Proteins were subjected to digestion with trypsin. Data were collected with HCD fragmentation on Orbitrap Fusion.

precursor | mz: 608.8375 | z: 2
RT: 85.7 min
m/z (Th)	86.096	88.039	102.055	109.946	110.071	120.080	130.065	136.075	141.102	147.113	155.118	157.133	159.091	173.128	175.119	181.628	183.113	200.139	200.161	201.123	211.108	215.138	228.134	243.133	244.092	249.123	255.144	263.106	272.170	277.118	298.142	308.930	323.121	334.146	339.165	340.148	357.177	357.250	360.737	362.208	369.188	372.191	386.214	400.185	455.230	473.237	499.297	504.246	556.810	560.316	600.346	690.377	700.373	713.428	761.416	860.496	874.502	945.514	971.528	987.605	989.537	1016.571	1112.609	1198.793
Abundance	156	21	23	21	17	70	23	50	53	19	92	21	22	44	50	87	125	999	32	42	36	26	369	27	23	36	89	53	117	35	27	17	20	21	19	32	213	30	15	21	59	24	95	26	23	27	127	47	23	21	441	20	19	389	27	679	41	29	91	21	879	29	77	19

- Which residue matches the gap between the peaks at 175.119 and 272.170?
  Delta = 97.051; match: proline (P) (residue mass 97.053).

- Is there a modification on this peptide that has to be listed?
  Negative.

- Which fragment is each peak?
  * 86.096 = L/I immonium
* 102.055 = E immonium
* 120.080 = F immonium
* 175.119 = y1
* 200.139 = a2
* 211.108 = b2-NH3
* 215.138 = int(LT)
* 228.134 = b2
* 243.133 = int(IE)
* 249.123 = int(EF-CO)
* 255.144 = y2-NH3
* 272.170 = y2
* 277.118 = int(EF)
* 339.165 = b3-H2O
* 340.148 = b3-NH3
* 357.177 = b3
* 362.208 = int(FLT)
* 369.188 = y3-NH3
* 386.214 = y3
* 499.297 = y4
* 504.246 = b4
* 600.346 = y5
* 700.373 = b6-H2O
* 713.428 = y6
* 860.496 = y7
* 945.514 = b8
* 971.528 = y8-H2O
* 989.537 = y8

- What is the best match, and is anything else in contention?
  * NIEFLTINPR (prob. 0.99)

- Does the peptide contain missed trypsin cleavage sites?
  Missed sites: 0.

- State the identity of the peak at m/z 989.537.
  Peak at m/z 989.537, assigned y8: the last 8 residues (EFLTINPR), charge 1+.

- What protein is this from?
  Probable inactive ATP-dependent zinc metalloprotease FTSHI 2, chloroplastic (FTSHI2, A8MPR5), residues 687 to 696 (other genes whose proteins hold it: 3).